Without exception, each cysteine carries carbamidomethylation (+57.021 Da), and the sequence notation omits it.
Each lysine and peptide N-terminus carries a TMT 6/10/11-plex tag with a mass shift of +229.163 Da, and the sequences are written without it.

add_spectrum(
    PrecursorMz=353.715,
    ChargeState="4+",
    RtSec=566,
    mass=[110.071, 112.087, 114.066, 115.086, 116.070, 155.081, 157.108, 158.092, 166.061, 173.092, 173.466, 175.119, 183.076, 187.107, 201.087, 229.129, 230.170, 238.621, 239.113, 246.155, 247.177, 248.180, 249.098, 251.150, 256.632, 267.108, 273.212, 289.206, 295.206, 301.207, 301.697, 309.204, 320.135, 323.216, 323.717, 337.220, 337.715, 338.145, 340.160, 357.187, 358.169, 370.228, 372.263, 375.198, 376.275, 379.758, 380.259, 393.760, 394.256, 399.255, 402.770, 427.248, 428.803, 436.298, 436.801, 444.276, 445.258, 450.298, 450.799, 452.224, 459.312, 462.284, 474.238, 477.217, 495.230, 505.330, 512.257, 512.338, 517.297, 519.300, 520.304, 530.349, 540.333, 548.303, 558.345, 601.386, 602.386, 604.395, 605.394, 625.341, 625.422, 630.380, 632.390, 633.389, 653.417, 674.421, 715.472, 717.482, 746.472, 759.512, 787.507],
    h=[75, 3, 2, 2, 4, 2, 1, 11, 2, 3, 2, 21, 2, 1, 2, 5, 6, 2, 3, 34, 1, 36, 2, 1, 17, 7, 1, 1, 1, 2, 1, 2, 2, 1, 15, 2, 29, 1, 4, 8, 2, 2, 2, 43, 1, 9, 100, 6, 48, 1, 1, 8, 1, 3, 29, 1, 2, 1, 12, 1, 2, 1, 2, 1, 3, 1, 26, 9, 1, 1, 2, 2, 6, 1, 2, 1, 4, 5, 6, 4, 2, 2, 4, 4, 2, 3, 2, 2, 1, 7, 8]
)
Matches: {"LKAEHEAR": "95%"}
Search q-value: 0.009
Source protein: Putative cell fusion protein (CTHT_0014600, G0S1S1)
Taxon: Chaetomium thermophilum
Precursor neutral mass: 1410.831 Da
Annotation: y1 at 175.119, y2 at 246.155, y3 at 375.198, y4 at 512.257, y4²⁺ at 256.632, b4²⁺ at 450.799, y1-H2O at 157.108, y1-NH3 at 158.092, y2-NH3 at 229.129, y3-H2O at 357.187, y3-NH3 at 358.169, y4-NH3 at 495.230, internal AEH-H2O at 320.135, internal AEH at 338.145, internal KAE-H2O at 540.333, internal KAE at 558.345, imm(H) at 110.071, imm(R-NH3) at 112.087, whole tag at 230.170

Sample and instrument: Species sampled: Thermochaetoides thermophila. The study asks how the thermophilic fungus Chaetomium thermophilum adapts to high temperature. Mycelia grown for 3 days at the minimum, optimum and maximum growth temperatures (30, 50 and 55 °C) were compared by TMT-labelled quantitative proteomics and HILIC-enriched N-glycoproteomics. The sample: strain: CGMCC 3.17990; material: mycelium; medium: CCM medium; time: 3 days growth; temperature: 30, 50 and 55 °C mixed in one TMT set; fraction: 4. The protein sample was treated with trypsin for digestion. These are HCD spectra acquired on Q Exactive Plus.